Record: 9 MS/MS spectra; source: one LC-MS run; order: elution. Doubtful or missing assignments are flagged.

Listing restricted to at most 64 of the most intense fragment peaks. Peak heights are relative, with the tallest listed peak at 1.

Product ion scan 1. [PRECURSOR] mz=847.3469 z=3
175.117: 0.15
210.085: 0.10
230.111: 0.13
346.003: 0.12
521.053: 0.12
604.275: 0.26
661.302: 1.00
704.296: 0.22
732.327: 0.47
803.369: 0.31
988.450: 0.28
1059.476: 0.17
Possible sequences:
- SAAASDAGGGDDM[+15.9949]AESAAGGAAAGGGGGGGSR picked at isotope +1 [90%]
Backbone bonds with an ion: 8 of 31
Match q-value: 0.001
Source protein: GRIP domain-containing protein (CHLRE_05g236050v5, A0A2K3DSS4)
Location: 4606-4637
Organism: Chlamydomonas reinhardtii
Residues the ladder does not order: S1-A3, A4-A17, G19-A21, G25-S31
Annotated peaks: {"175.12": "y1", "604.28": "y8", "661.30": "y9", "732.33": "y10", "803.37": "y11", "988.45": "y14", "1059.48": "y15", "230.11": "b3"}

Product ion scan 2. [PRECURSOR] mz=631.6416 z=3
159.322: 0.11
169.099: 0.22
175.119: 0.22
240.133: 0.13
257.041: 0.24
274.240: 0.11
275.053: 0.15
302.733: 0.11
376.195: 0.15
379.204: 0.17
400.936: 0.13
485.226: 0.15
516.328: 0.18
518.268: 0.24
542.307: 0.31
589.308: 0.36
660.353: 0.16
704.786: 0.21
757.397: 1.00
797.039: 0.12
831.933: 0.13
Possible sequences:
- VTSAAGASTSGSSAPAAAAGSGR picked at isotope +1 [90%]
Backbone bonds with an ion: 6 of 22
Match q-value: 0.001
Source protein: Uncharacterized protein (CHLRE_06g278147v5, A0A2K3DP04)
Location: 219-241
Organism: Chlamydomonas reinhardtii
Residues the ladder does not order: V1-A14, G20-G22
Annotated peaks: {"175.12": "y1", "376.20": "y4", "518.27": "y6", "589.31": "y7", "660.35": "y8", "757.40": "y9", "379.20": "y9^2", "169.10": "internal-AP"}

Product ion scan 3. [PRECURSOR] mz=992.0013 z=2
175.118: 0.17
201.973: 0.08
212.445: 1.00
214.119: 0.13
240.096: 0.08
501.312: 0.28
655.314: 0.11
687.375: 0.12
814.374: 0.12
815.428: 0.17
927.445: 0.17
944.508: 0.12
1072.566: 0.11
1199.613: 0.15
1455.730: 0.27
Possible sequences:
- AAAAGGQQQQQQQADGGLVR picked at isotope +1 [90%]
Backbone bonds with an ion: 8 of 19
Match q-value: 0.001
Source protein: Uncharacterized protein (CHLRE_03g163700v5, A0A2K3DWL3)
Location: 126-145
Organism: Chlamydomonas reinhardtii
Residues the ladder does not order: A4-Q7, A14-D15, G16-V19
Annotated peaks: {"175.12": "y1", "501.31": "y5", "687.38": "y7", "815.43": "y8", "1199.61": "y11", "1455.73": "y13", "214.12": "b3", "655.31": "b8"}

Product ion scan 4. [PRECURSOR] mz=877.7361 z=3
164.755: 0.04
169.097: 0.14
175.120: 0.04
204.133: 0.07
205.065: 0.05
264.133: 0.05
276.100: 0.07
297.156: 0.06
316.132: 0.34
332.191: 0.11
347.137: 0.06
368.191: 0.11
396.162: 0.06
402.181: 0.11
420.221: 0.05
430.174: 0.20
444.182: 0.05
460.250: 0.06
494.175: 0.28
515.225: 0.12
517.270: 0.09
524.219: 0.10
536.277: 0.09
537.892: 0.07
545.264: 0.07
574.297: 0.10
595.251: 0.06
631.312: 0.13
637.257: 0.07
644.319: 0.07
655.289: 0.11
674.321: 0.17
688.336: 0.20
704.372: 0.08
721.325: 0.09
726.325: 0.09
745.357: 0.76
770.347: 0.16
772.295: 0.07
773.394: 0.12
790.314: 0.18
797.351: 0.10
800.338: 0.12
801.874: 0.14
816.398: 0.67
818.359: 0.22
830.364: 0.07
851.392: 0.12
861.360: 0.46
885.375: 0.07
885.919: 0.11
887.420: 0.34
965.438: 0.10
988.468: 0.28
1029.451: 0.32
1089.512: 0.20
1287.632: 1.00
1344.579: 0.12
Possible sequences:
- GMAAM[+31.9898]PGAAAPAPAM[+15.9949]PTTTAAGGGGGGAGAGK [55%]
- GM[+31.9898]AAMPGAAAPAPAM[+15.9949]PTTTAAGGGGGGAGAGK [35%]
The doubt is over which residue is modified.
Source protein: BZIP domain-containing protein (CHLRE_16g653300v5, A0A2K3CSZ7)
Location: 240-271
Organism: Chlamydomonas reinhardtii
Annotated peaks (top candidate): {"204.13": "y2", "332.19": "y4", "460.25": "y6", "517.27": "y7", "574.30": "y8", "631.31": "y9", "688.34": "y10", "745.36": "y11", "816.40": "y12", "887.42": "y13", "988.47": "y14", "1089.51": "y15", "545.26": "y15^2", "1287.63": "y17", "644.32": "y17^2", "801.87": "y20^2", "885.92": "y22^2", "494.18": "b5", "790.31": "b9", "861.36": "b10", "1029.45": "b12", "1344.58": "b15", "169.10": "internal-AP", "297.16": "internal-PGAA", "316.13": "internal-PAM[+15.9949]", "368.19": "internal-PGAAA"}

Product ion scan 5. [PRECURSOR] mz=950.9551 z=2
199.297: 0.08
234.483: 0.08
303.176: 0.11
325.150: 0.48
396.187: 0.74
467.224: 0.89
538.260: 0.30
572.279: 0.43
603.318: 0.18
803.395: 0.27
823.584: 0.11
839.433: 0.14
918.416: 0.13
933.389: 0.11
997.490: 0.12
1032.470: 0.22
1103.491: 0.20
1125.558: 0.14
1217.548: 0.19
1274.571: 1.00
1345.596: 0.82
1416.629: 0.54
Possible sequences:
- QAAAAAAAGNANDAEASAAGAR picked at isotope +1 [85%]
Backbone bonds with an ion: 10 of 21
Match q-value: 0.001
Source protein: Uncharacterized protein (CHLRE_12g532650v5, A0A2K3D4Y1)
Location: 651-672
Organism: Chlamydomonas reinhardtii
Residues the ladder does not order: Q1-A6, A14-E15, A16-A19, G20-R22
Annotated peaks: {"303.18": "y3", "603.32": "y7", "803.40": "y9", "918.42": "y10", "1032.47": "y11", "1103.49": "y12", "1217.55": "y13", "1274.57": "y14", "1345.60": "y15", "1416.63": "y16", "325.15": "b4-17", "396.19": "b5-17", "467.22": "b6-17", "538.26": "b7-17"}

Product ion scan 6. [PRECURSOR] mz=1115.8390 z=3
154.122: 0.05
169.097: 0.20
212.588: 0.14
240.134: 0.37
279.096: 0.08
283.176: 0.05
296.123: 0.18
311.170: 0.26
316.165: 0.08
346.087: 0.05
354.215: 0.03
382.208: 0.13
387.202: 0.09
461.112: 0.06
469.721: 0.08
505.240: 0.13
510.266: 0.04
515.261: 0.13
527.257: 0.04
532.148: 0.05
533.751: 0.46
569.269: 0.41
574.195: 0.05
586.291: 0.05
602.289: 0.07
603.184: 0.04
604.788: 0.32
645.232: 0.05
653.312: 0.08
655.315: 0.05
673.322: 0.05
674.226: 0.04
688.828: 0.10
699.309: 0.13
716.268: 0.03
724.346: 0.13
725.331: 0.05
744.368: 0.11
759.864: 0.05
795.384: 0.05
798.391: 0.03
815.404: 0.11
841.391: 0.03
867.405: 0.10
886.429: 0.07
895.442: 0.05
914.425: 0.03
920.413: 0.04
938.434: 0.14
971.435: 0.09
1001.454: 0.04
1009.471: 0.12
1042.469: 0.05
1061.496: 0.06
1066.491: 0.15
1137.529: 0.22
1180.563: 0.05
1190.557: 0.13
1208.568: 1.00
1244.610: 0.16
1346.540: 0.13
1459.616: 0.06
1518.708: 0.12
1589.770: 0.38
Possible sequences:
- FPDGPGGAPAAAGAAPAAAAPAFAQSAAAADDDDLYN picked at isotope +2 [65%]
- FPDGPGGAPAAAGAAPAAAAPAFAQ[+0.9840]SAAAADDDDLYN picked at isotope +1 [15%]
The extra dalton could be deamidation or an isotope peak.
Source protein: Uncharacterized protein (CHLRE_06g269950v5, A8HW56)
Location: 781-817
Organism: Chlamydomonas reinhardtii
Annotated peaks (top candidate): {"296.12": "y2", "699.31": "b8", "867.41": "b10", "938.43": "b11", "1009.47": "b12", "1066.49": "b13", "1137.53": "b14", "1208.57": "b15", "1589.77": "b20", "279.10": "y2-17", "1190.56": "b15-18", "1180.56": "a15", "240.13": "internal-APA", "311.17": "internal-APAA", "316.17": "internal-PAF", "346.09": "internal-DDD", "382.21": "internal-PAAAA", "387.20": "internal-APAF", "461.11": "internal-DDDD", "515.26": "internal-PAFAQ", "602.29": "internal-PAFAQS"}

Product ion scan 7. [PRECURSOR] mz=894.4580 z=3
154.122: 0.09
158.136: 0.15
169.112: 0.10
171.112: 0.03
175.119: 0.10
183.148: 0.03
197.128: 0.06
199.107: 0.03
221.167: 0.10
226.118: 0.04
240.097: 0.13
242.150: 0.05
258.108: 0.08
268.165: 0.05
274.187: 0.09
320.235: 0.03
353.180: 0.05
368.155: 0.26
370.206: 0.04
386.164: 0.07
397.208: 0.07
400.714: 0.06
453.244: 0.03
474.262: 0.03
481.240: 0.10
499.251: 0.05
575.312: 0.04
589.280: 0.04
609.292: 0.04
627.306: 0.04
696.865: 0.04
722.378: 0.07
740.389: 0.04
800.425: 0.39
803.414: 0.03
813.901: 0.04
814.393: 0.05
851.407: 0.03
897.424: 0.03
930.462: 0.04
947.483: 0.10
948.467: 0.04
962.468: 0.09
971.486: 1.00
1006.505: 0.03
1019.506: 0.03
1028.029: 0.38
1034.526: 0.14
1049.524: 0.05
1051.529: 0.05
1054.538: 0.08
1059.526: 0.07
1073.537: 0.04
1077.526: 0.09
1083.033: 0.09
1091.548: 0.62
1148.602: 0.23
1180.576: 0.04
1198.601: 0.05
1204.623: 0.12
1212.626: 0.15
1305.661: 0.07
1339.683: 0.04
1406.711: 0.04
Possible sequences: no peptide assigned

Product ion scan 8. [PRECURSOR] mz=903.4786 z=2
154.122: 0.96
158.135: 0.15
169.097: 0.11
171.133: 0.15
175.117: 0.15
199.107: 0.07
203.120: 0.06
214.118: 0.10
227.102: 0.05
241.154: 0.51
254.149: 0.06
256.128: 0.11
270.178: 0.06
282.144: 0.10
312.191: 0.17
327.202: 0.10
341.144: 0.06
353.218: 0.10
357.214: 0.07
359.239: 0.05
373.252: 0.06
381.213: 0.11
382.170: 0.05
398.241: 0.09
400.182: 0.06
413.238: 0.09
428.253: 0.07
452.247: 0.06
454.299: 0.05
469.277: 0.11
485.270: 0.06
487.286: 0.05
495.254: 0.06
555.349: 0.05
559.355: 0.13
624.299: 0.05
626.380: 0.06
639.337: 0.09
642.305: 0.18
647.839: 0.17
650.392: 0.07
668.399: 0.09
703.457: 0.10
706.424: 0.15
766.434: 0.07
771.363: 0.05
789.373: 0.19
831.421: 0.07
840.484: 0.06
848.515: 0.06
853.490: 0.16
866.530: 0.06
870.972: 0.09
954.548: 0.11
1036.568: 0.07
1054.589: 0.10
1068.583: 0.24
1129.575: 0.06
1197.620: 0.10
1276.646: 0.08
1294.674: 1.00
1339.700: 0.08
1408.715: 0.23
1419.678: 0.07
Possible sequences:
- QAVVNPENTFFSVK[+70.0419]R [90%]
Error: -2.5 ppm
Backbone bonds with an ion: 10 of 14
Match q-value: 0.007
Residues the ladder does not order: Q1-V4, S12-V13
Annotated peaks: {"175.12": "y1", "373.25": "y2", "559.36": "y4", "706.42": "y5", "853.49": "y6", "954.55": "y7", "1068.58": "y8", "1197.62": "y9", "1294.67": "y10", "647.84": "y10^2", "1408.72": "y11", "398.24": "b4", "1276.65": "y10-18", "639.34": "y10-17^2", "282.14": "b3-17", "381.21": "b4-17", "495.25": "b5-17", "270.18": "internal-AVV", "341.14": "internal-NPE"}

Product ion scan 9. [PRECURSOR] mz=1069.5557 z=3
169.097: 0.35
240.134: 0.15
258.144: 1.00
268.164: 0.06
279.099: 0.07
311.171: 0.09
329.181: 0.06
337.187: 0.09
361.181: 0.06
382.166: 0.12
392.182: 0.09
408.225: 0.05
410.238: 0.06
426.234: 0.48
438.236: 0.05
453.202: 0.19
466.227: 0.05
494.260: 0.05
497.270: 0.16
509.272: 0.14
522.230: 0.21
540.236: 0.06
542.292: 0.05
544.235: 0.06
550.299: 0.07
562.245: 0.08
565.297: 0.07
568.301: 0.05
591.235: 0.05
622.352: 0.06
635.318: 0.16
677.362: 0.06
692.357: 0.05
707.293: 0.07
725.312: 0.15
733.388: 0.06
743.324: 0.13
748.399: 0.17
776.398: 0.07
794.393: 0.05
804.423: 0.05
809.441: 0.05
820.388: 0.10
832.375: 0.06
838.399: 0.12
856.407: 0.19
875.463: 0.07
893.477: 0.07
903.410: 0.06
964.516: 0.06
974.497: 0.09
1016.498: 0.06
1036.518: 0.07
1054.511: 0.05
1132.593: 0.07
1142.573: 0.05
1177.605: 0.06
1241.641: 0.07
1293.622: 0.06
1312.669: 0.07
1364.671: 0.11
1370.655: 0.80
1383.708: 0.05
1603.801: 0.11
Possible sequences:
- DYLSTYLPTPAAAPAAPEPAVAASAVAAAAPAPAA picked at isotope +1 [90%]
Backbone bonds with an ion: 12 of 34
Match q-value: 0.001
Source protein: glycerol-3-phosphate dehydrogenase (CHLRE_13g577450v5, A0A2K3D061)
Location: 674-708
Organism: Chlamydomonas reinhardtii
Residues the ladder does not order: D1-Y2, S4-Y6, P8-T9, P10-A12, P14-A16, P17-A29, P33-A35
Annotated peaks: {"258.14": "y3", "329.18": "y4", "426.23": "y5", "497.27": "y6", "279.10": "b2", "392.18": "b3", "743.32": "b6", "856.41": "b7", "1054.51": "b9", "1293.62": "b12", "1364.67": "b13", "1603.80": "b16", "240.13": "y3-18", "311.17": "y4-18", "562.25": "b5-18", "725.31": "b6-18", "838.40": "b7-18", "268.16": "internal-PAV", "337.19": "internal-PAAP", "408.23": "internal-PAAAP", "410.24": "internal-PAVAA", "438.24": "internal-PTPAA", "466.23": "internal-PAAPE", "494.26": "internal-PEPAV", "509.27": "internal-PTPAAA", "565.30": "internal-PEPAVA"}

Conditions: Biological source: Chlamydomonas reinhardtii. The study maps in vivo protease substrates of the two metacaspases (type I and type II) of the green alga Chlamydomonas reinhardtii under standard conditions and salt stress. Wild type and each metacaspase mutant were differentially labelled at protein N-termini, mixed 1:1, and N-terminal peptides enriched, giving four mixed samples (two mutants by two conditions). Cell lysis, protein N-termini and lysines butyrylated with light (wild type) or heavy 13C4 (mutant) NHS-butyrate, 1:1 mixing, ArgC-like trypsin digestion, SCX N-terminal peptide enrichment, methionine oxidation; nanoLC C18, Q Exactive HF DDA top-8. Cleavage enzyme: trypsin. MS instrument: Q Exactive HF.